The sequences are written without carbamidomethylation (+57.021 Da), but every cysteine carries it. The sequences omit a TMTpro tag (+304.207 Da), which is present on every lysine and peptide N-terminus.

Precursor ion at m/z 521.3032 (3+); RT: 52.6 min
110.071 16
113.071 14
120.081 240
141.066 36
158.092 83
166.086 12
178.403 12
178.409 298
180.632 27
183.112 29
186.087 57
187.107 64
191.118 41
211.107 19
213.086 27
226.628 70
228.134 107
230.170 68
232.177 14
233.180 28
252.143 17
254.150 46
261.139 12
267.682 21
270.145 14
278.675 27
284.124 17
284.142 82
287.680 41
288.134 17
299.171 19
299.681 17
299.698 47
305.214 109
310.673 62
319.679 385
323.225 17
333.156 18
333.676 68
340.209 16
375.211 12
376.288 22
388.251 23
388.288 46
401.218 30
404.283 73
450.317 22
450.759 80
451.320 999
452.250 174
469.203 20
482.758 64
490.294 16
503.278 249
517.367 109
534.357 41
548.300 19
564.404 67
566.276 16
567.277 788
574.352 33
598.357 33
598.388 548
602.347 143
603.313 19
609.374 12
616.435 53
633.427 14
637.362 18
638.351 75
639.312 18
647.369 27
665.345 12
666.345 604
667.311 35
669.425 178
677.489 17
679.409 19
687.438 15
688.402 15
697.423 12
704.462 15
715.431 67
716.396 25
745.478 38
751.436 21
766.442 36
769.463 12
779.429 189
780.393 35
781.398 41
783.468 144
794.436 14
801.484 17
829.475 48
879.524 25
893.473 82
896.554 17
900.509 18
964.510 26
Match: M[Oxidation]DVLNAFK - 0.99
Share of listed intensity explained: 64% | Backbone bonds with an ion: 7 of 7 | Protein match: Prostaglandin F2 receptor negative regulator (PTGFRN, Q9P2B2) | Protein positions: 823-830 | Precursor neutral mass: 1560.888 Da | Order not shown by the fragments: none
Matched peaks:
120.081 imm F
158.092 int. NA-CO
186.087 int. NA
228.134 int. LN
299.171 int. LNA
299.698 y2^2+
305.214 whole tag
333.156 int. NAF
451.320 y1
452.250 b1
503.278 b2-CH4SO
567.277 b2
598.388 y2
602.347 b3-CH4SO
638.351 a3
666.345 b3
669.425 y3
715.431 b4-CH4SO
751.436 a4
766.442 y4-NH3
779.429 b4
783.468 y4
829.475 b5-CH4SO
879.524 y5-NH3
893.473 b5
896.554 y5
900.509 b6-CH4SO
964.510 b6

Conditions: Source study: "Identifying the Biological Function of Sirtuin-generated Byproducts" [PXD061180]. The sample under study is from Homo sapiens. Conditions of this sample: strain: HCT116; material: cell lysate; extract: soluble fraction after 48-58 °C heat gradient; multiplexed treatments: water control, O-acetyl-ADP-ribose, ADP-ribose, nicotinamide, NAD, AMP (1 mM each). Peptides were generated by digestion with trypsin. Measured on Orbitrap Fusion Lumos (HCD).